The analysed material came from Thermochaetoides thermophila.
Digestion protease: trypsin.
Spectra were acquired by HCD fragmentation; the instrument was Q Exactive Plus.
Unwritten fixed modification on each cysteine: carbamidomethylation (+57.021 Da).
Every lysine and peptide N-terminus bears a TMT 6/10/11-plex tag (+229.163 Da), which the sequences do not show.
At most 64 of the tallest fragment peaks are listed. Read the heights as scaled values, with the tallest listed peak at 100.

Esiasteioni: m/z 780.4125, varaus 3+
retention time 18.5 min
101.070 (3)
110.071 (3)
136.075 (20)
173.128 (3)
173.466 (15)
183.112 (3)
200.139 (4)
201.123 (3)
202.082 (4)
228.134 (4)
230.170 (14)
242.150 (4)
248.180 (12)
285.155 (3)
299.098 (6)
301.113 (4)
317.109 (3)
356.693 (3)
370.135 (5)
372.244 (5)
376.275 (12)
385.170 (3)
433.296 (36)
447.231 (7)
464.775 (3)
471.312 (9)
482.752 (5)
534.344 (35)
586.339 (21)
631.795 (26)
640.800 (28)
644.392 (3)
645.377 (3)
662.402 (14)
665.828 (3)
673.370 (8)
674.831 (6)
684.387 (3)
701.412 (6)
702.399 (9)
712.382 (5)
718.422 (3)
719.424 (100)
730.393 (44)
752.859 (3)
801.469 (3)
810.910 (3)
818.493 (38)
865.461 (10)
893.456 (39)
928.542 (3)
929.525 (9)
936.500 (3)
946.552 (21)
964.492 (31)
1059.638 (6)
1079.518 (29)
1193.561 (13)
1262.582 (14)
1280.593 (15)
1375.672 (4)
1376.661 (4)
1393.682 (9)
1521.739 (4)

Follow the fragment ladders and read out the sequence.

The precursor has m/z 780.4125 and charge 3+, which gives a neutral mass of 2338.216 Da.

Reading from the C-terminal end, the y series starts at water plus a proton (19.018):
y1 376.275: +357.257 = K(+229.16)
y2 433.296: +57.021 = G
y3 534.344: +101.048 = T
y4 662.402: +128.058 = Q
y5 719.424: +57.022 = G
y6 818.493: +99.069 = V
y7 946.552: +128.059 = Q
y8 1059.638: +113.086 = L/I
Intact peptide (MH+) less the final y ion: 1279.58 = unidentified residues

b series | from N-terminus | start H+ (1.007):
b2 372.244: +371.237 = perhaps A + A, after taking off the terminal +229.16
b3 471.312: +99.068 = V
b4 586.339: +115.027 = D
b5 673.370: +87.031 = S
b6 730.393: +57.023 = G
b7 893.456: +163.063 = Y
b8 964.492: +71.036 = A
b9 1079.518: +115.026 = D
b10 1193.561: +114.043 = N
b11 1280.593: +87.032 = S
b12 1393.682: +113.089 = L/I
b13 1521.739: +128.057 = Q

Putting the steps together: [371.237 Da]VDSGYADNSLQVGQTGK. This is not a full sequence. Leu and Ile weigh the same, so both are written L.

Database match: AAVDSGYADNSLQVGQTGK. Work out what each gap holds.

371.237 Da is (+229.16)-AA, whose residues add up to 371.237.
The whole peptide comes to 2338.217 Da, against 2338.216 measured.

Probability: 99%
Ions assigned:
376.28 y1 +K
433.30 y2 +G
534.34 y3 +T
662.40 y4 +Q
719.42 y5 +G
818.49 y6 +V
946.55 y7 +Q
1059.64 y8 +L
372.24 b2 +AA
471.31 b3 +V
586.34 b4 +D
673.37 b5 +S
730.39 b6 +G
893.46 b7 +Y
964.49 b8 +A
1079.52 b9 +D
1193.56 b10 +N
1280.59 b11 +S
1393.68 b12 +L
1521.74 b13 +Q
644.39 y4-H2O
645.38 y4-NH3
701.41 y5-H2O
702.40 y5-NH3
801.47 y6-NH3
928.54 y7-H2O
929.53 y7-NH3
464.78 y7-H2O++
712.38 b6-H2O
1262.58 b11-H2O
1375.67 b12-H2O
1376.66 b12-NH3
865.46 a7
936.50 a8
173.13 int SL-CO
183.11 int SL-H2O
200.14 int QV-CO
201.12 int SL
202.08 int NS
228.13 int QV
242.15 int LQ
285.16 int QVG
299.10 int DNS-H2O
301.11 int ADN
317.11 int DNS
101.07 Imm-Q
136.08 Imm-Y
230.17 intact tag